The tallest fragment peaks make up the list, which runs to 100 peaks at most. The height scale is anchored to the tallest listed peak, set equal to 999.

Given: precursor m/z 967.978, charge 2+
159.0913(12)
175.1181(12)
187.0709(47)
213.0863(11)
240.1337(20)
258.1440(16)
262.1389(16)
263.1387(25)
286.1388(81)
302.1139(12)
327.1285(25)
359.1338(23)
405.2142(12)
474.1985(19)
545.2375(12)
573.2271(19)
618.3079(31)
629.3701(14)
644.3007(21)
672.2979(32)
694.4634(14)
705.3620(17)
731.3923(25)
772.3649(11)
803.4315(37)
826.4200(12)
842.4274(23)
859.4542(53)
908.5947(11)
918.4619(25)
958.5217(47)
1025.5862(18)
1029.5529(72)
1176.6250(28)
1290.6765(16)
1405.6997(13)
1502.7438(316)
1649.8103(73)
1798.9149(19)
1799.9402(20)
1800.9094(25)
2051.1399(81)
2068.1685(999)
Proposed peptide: EGVFPDNFAVQINELDK [confident, 99%]
Mods: none; Chemical formula: C87H131N21O29; Calculated monoisotopic mass: 1933.9422 Da; Cleavages seen: 12 of 16; Measured neutral mass: 1933.941 Da; Order not shown by the fragments: E1-G2, N13-L15, D16-K17
Marked peaks: 262.1389 y2 | 618.3079 y5 | 731.3923 y6 | 859.4542 y7 | 958.5217 y8 | 1029.5529 y9 | 1176.6250 y10 | 1290.6765 y11 | 1405.6997 y12 | 1502.7438 y13 | 1649.8103 y14 | 187.0709 b2 | 286.1388 b3 | 842.4274 y7-NH3 | 258.1440 a3 | 327.1285 internal PDN | 474.1985 internal FPDN | 545.2375 internal PDNFA | 644.3007 internal PDNFAV

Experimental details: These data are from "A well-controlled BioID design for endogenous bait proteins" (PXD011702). In terms of species, the sample is from Homo sapiens. The sample: strain: HCT116; material: cells; treatment: doxorubicin and biotin; dose: doxorubicin 1 µM; biotin 50 µM; time: 24 h; medium: McCoy's 5A with dialyzed FBS; extract: streptavidin enrichment of biotinylated proteins. For digestion, trypsin was used. The experiment used Q Exactive as its mass spectrometer. Fragment m/z values are singly charged equivalents where a charge could be assigned, and as recorded otherwise.